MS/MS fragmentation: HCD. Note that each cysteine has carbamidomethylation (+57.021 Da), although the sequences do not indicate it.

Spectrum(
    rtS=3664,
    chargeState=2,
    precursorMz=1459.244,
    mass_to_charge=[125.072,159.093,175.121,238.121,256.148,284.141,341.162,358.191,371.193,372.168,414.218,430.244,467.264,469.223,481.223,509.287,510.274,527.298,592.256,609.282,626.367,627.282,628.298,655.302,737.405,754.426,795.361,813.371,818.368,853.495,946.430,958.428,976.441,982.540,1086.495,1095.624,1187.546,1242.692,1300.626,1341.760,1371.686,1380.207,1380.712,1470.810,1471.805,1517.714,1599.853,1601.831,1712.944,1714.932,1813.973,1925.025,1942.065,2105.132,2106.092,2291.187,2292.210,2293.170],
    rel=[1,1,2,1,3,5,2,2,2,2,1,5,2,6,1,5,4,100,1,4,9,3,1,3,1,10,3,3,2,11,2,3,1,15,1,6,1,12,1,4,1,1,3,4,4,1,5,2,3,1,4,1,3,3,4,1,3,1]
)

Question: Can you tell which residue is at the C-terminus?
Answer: That is arginine (R).

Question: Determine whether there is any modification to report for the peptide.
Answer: No modification to report.

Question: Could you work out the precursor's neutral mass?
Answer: Evaluating 2 × (m/z − 1.00728) gives 2916.473 Da.

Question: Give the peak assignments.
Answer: 175.121 = y1 +R | 430.244 = y4 +PGT | 527.298 = y5 +P | 626.367 = y6 +V | 754.426 = y7 +Q | 853.495 = y8 +V | 982.540 = y9 +E | 1095.624 = y10 +I | 1242.692 = y11 +F | 1341.760 = y12 +V | 1470.810 = y13 +E | 1599.853 = y14 +E | 1712.944 = y15 +L | 1813.973 = y16 +T | 2291.187 = y19 +WYQ | 1380.207 = y23²⁺ | 813.371 = b7 | 976.441 = b8 +Y | 509.287 = y5-H2O | 510.274 = y5-NH3 | 737.405 = y7-NH3 | 1925.025 = y17-NH3 | 1371.686 = y23-NH3²⁺ | 238.121 = b3-H2O | 481.223 = b5-H2O | 609.282 = b6-H2O | 795.361 = b7-H2O | 958.428 = b8-H2O | 1086.495 = b9-H2O | 1187.546 = b10-H2O | 1300.626 = b11-H2O | 256.148 = PW-CO internal | 284.141 = PW internal | 341.162 = PWG internal | 372.168 = WGQ internal | 469.223 = PWGQ internal | 655.302 = PWGQW internal | 818.368 = PWGQWY internal | 159.093 = immonium W | 1380.712 = y23²⁺ iso1 | 1471.805 = y13 iso1

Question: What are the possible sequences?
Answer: GTPWGQWYQTLEEVFIEVQVPPGTR
Certainty: near certain, 99%
Other contenders: nothing close

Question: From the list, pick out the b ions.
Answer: b7 and b8.